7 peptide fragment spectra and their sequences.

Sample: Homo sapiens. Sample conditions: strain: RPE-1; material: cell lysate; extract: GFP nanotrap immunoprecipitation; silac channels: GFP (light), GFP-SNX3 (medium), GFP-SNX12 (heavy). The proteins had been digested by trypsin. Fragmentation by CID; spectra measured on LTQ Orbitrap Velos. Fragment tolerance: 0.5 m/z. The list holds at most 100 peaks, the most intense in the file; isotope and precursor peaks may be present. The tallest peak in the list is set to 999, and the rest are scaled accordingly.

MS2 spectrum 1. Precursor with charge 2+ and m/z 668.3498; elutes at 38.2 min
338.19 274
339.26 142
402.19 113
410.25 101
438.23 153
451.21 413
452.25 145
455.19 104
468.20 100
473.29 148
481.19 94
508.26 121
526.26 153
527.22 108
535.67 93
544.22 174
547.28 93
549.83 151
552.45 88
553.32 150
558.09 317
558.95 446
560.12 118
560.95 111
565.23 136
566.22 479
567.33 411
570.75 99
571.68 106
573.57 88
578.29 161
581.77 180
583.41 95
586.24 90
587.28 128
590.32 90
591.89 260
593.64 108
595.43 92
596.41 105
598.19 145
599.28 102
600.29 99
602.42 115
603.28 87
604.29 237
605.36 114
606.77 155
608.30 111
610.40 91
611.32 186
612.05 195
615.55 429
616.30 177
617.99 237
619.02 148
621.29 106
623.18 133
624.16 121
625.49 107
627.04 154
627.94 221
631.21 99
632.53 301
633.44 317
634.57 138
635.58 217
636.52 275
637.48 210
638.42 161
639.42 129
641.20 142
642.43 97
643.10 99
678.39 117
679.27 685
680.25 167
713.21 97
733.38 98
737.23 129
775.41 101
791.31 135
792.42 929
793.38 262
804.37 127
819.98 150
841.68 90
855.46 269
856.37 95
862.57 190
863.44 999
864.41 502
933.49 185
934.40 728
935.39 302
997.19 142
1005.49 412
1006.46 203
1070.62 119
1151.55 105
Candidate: TTQAAAIIDHER(+10.01)
Confidence: 99%
Molecular formula: C49[13C]6H92N14[15N]4O20
Fragment annotation: 402.19: b4, 451.21: y3, 452.25: y3+i, 455.19: b5-H2O, 473.29: b5, 526.26: b6-H2O, 544.22: b6, 566.22: y4, 617.99: y11²⁺, 679.27: y5, 680.25: y5+i, 775.41: y6-NH3, 792.42: y6, 793.38: y6+i, 863.44: y7, 864.41: y7+i, 934.40: y8, 935.39: y8+i, 1005.49: y9, 1006.46: y9+i, 1151.55: b11

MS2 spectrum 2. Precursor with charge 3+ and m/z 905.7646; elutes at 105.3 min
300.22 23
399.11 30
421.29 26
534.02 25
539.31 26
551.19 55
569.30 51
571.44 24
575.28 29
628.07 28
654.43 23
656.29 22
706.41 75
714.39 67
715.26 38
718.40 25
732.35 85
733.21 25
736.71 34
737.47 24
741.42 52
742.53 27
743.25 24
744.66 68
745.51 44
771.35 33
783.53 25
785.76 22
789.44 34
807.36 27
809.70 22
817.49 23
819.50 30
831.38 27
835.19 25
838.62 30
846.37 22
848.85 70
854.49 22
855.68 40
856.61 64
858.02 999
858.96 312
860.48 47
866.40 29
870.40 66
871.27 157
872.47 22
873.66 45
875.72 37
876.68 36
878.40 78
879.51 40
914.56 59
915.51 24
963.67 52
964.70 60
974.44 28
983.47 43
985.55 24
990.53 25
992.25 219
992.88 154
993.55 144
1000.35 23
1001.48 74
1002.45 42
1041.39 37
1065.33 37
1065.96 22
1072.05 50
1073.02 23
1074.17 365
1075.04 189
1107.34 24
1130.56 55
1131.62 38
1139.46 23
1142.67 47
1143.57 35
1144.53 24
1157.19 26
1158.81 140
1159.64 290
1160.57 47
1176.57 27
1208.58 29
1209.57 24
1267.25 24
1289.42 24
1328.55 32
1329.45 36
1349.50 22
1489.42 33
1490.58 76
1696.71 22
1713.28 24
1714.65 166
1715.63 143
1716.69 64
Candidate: SPDVGLYGVIPEC(+57.02)GETYHSDLAEAK(+8.01)
Confidence: 99%
Molecular formula: C112[13C]6H179N27[15N]2O42S
Fragment annotation: 300.22: b3, 399.11: b4, 539.31: y5, 569.30: b6, 654.43: y6, 732.35: b7, 733.21: b7+i, 741.42: y7, 742.53: y7+i, 771.35: b8-H2O, 789.44: b8, 858.02: y15²⁺, 870.40: b9-H2O, 878.40: y8, 879.51: y8+i, 914.56: y16²⁺, 992.25: y18²⁺, 1001.48: b10, 1002.45: b10+i, 1041.39: y9, 1074.17: y19²⁺, 1130.56: y20²⁺, 1158.81: y21²⁺, 1208.58: y22²⁺, 1328.55: y12, 1714.65: y15, 1715.63: y15+i

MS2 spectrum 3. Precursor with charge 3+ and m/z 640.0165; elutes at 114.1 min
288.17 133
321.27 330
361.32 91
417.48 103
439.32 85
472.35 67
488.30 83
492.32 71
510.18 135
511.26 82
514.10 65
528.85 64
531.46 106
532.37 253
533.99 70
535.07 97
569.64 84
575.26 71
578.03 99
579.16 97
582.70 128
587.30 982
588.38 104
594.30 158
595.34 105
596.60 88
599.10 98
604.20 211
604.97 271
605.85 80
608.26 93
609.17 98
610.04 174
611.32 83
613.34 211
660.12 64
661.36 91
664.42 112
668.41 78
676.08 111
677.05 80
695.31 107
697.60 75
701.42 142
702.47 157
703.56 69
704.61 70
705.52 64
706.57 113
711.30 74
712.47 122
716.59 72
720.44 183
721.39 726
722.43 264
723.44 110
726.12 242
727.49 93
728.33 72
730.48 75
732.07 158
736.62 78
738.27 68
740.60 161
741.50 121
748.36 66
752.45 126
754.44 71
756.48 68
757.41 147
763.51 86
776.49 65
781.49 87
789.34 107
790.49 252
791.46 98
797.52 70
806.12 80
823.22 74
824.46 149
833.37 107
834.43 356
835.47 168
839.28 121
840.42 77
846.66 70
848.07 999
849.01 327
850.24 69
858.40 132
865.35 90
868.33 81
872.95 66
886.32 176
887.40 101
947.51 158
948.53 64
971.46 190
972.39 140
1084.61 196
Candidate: SK(+8.01)DEGWFLILGEVDK(+8.01)R(+10.01)
Confidence: 99%
Molecular formula: C68[13C]18H134N14[15N]8O26
Fragment annotation: 321.27: y2, 361.32: y6²⁺, 664.42: y5, 697.60: y11²⁺, 711.30: b6, 721.39: y6, 722.43: y6+i, 726.12: y12²⁺, 790.49: y13²⁺ or b14-H2O²⁺, 834.43: y7, 835.47: y7+i, 848.07: y14²⁺, 858.40: b7, 947.51: y8, 948.53: y8+i, 971.46: b8, 972.39: b8+i, 1084.61: b9

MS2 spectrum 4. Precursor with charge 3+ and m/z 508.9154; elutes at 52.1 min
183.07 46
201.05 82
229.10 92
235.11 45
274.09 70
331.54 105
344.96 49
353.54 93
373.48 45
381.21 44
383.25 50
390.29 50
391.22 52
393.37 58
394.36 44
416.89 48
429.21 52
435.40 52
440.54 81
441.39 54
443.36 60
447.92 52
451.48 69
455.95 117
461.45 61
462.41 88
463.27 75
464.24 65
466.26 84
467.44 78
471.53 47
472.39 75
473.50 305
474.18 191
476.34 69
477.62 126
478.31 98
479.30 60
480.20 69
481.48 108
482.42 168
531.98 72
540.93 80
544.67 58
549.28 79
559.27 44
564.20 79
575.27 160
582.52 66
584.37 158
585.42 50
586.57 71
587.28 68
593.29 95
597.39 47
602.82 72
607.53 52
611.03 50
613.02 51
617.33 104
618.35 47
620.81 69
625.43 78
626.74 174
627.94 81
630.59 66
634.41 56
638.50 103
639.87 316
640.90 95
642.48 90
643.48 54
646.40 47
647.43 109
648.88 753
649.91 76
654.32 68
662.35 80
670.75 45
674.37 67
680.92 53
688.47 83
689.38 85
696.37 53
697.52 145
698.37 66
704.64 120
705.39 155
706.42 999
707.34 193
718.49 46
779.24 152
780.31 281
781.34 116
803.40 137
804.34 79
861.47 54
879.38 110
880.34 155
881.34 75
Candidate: IDESSLTGESDHVK(+8.01)
Confidence: 99%
Molecular formula: C56[13C]6H101N15[15N]2O27
Fragment annotation: 201.05: a2, 229.10: b2, 391.22: y3, 440.54: y8²⁺, 575.27: y5-H2O or y11-H2O²⁺, 584.37: y11²⁺, 593.29: y5, 639.87: y12-H2O²⁺, 648.88: y12²⁺, 706.42: y13²⁺, 779.24: y7, 803.40: b8, 804.34: b8+i, 880.34: y8, 881.34: y8+i

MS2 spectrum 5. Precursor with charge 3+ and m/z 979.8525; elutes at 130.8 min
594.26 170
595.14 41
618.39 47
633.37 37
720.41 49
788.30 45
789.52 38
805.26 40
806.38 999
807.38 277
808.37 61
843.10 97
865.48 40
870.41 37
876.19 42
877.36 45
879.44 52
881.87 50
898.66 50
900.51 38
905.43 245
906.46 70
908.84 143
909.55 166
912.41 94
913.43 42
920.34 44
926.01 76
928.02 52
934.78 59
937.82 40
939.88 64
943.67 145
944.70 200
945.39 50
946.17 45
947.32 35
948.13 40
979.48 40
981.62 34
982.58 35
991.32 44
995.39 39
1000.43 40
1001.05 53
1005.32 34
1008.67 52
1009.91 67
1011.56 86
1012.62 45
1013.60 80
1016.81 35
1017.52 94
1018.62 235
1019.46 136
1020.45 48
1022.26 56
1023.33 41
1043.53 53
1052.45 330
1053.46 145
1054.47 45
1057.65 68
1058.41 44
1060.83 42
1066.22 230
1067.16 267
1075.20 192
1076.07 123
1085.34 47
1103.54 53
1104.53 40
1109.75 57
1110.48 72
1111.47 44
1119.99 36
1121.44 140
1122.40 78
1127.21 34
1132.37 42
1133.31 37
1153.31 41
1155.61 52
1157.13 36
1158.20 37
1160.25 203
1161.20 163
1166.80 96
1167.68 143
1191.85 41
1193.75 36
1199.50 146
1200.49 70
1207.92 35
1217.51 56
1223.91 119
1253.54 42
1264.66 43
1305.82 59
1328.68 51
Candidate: LSQYLDSSQVK(+4.03)PLFQFFVPDALNDR(+6.02)
Confidence: 99%
Molecular formula: C129[13C]6H199[2H]4N33O40
Fragment annotation: 594.26: y5, 595.14: y5+i, 788.30: y7-H2O, 806.38: y7, 843.10: y14²⁺, 877.36: b8-NH3, 905.43: y8, 906.46: y8+i, 908.84: y15²⁺, 943.67: b16²⁺, 1013.60: y17-H2O²⁺, 1017.52: b17²⁺, 1052.45: y9, 1053.46: y9+i, 1066.22: y18²⁺, 1121.44: b10, 1122.40: b10+i, 1199.50: y10, 1200.49: y10+i, 1223.91: y21²⁺, 1253.54: b11

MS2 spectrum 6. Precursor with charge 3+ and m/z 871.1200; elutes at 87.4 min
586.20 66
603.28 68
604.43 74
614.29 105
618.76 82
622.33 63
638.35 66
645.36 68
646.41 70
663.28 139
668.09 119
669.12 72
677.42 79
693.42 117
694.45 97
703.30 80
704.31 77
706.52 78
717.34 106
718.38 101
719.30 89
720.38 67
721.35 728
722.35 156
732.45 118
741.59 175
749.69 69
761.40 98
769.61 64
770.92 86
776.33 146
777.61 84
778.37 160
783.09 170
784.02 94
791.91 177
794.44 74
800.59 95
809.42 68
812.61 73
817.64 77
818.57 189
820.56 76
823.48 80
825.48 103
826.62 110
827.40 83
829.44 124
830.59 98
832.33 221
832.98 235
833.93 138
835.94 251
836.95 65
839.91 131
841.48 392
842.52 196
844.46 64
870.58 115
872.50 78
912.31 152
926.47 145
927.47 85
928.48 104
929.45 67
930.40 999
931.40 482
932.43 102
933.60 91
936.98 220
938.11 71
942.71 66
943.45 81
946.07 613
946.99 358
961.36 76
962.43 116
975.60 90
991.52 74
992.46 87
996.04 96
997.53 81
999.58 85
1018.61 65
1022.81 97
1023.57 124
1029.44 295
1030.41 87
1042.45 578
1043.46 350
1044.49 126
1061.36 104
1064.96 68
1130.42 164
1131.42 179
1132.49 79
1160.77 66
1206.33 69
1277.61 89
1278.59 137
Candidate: YK(+8.01)GQHVPGSPFQFTVGPLGEGGAHK(+8.01)
Confidence: 99%
Molecular formula: C107[13C]12H175N29[15N]4O33
Fragment annotation: 622.33: b5, 663.28: y7, 721.35: b6, 722.35: b6+i, 741.59: b13²⁺, 776.33: y8, 791.91: b14²⁺, 825.48: y16²⁺, 841.48: b15²⁺, 930.40: y10, 931.40: y10+i, 946.07: y19²⁺, 962.43: b9, 1029.44: y11, 1030.41: y11+i, 1042.45: b10-NH3, 1043.46: b10-NH3+i, 1277.61: y13

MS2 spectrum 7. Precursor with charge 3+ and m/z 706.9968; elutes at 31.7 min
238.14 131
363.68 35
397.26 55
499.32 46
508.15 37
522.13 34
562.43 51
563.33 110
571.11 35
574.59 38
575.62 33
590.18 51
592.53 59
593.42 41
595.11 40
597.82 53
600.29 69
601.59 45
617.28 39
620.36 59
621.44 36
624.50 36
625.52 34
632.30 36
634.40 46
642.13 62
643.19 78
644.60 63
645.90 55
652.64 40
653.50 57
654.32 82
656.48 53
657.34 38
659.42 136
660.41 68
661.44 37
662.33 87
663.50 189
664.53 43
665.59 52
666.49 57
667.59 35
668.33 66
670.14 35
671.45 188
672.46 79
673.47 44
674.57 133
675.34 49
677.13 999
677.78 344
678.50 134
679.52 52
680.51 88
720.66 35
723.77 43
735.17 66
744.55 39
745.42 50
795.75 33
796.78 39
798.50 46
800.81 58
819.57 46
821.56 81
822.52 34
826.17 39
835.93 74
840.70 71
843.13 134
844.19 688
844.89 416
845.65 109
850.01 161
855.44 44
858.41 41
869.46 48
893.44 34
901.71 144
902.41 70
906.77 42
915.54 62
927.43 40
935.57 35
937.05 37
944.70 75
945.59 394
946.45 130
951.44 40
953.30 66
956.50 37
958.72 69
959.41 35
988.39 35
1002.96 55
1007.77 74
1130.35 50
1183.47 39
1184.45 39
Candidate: NDSDPTYGQQGHPNTWK(+8.01)R(+10.01)
Confidence: 99%
Molecular formula: C77[13C]12H129N23[15N]6O31
Fragment annotation: 819.57: y6, 844.19: y14²⁺, 901.71: y15²⁺, 945.59: y16²⁺, 956.50: y7